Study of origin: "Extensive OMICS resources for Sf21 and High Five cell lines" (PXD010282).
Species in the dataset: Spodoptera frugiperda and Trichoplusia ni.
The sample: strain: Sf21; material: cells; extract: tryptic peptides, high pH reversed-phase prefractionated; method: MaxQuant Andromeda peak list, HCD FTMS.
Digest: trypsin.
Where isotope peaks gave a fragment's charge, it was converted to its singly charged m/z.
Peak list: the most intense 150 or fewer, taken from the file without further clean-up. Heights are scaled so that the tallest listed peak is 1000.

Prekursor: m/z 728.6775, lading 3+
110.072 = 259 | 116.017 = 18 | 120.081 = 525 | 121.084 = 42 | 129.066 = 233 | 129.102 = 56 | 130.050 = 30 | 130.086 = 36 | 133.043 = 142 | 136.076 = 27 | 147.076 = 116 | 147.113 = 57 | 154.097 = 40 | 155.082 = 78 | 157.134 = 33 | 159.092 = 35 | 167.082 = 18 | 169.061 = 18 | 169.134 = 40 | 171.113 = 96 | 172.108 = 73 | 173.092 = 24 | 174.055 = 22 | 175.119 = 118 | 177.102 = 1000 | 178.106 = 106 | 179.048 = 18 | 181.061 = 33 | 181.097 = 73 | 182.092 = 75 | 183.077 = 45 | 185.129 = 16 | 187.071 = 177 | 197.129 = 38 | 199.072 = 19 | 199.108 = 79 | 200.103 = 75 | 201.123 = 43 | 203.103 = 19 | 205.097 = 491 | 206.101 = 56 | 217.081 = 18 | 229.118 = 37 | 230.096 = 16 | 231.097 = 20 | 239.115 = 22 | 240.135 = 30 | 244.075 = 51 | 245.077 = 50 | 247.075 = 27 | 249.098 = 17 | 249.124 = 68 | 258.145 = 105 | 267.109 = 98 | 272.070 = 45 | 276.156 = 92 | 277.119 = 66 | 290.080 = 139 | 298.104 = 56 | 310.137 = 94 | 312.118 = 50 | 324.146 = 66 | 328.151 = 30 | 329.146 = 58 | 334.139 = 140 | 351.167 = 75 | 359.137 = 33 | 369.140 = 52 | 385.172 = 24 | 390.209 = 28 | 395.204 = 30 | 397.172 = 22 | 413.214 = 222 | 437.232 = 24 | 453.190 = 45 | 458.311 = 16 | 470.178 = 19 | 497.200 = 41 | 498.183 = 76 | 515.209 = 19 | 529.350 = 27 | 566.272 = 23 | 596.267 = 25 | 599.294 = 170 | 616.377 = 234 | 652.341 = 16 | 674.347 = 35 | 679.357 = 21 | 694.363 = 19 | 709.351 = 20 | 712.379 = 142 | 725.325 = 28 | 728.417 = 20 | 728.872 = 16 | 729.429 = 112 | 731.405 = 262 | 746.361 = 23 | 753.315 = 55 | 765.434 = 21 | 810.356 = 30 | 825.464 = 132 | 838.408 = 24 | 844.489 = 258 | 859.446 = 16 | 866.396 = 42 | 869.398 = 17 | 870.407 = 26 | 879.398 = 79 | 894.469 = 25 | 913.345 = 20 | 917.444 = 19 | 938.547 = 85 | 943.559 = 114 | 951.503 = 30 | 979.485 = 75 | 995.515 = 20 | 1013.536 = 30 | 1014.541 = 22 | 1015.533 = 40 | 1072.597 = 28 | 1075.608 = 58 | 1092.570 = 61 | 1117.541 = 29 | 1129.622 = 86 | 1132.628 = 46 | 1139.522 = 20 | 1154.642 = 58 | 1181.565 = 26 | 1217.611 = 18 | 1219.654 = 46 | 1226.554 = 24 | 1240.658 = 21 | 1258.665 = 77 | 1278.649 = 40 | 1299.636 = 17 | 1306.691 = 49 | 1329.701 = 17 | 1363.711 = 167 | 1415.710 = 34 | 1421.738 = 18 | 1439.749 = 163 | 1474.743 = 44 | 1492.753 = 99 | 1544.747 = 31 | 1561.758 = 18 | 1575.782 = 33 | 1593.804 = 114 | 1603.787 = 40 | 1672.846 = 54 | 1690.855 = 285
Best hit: GFEC[Carbamidomethyl]PTEGSSGHLLLWHEK, firm
PTMs: carbamidomethylation on C4; Mass error: +0.0 ppm; Share of listed intensity explained: 57%; Bond coverage: 17 of 18; Order taken from the database: G1-F2
Identified fragments: 147.113 -> y1 +K; 276.156 -> y2 +E; 413.214 -> y3 +H; 599.294 -> y4 +W; 712.379 -> y5 +L; 825.464 -> y6 +L; 938.547 -> y7 +L; 1075.608 -> y8 +H; 1132.628 -> y9 +G; 1219.654 -> y10 +S; 1306.691 -> y11 +S; 1363.711 -> y12 +G; 1492.753 -> y13 +E; 1593.804 -> y14 +T; 1690.855 -> y15 +P; 205.097 -> b2 +GF; 334.139 -> b3 +E; 129.102 -> y1-H2O; 130.086 -> y1-NH3; 258.145 -> y2-H2O; 395.204 -> y3-H2O; 694.363 -> y5-H2O; 1474.743 -> y13-H2O; 1575.782 -> y14-H2O; 1672.846 -> y15-H2O; 177.102 -> a2; 169.061 -> int EG-H2O; 171.113 -> int PT-CO; 181.097 -> int PT-H2O; 187.071 -> int EG; 199.108 -> int PT; 203.103 -> int TE-CO; 231.097 -> int TE; 239.115 -> int HE-CO; 249.098 -> int HE-H2O; 249.124 -> int FE-CO; 267.109 -> int HE; 272.070 -> int EC[Carbamidomethyl]-H2O; 277.119 -> int FE; 290.080 -> int EC[Carbamidomethyl]; 310.137 -> int PTE-H2O; 324.146 -> int WH; 328.151 -> int PTE; 359.137 -> int C[Carbamidomethyl]PT; 385.172 -> int PTEG; 437.232 -> int LWH; 453.190 -> int WHE; 566.272 -> int LWHE; 110.072 -> Imm-H; 120.081 -> Imm-F; 133.043 -> Imm-C(cam); 159.092 -> Imm-W; 121.084 -> Imm-F isotope; 178.106 -> a2 isotope; 206.101 -> b2 isotope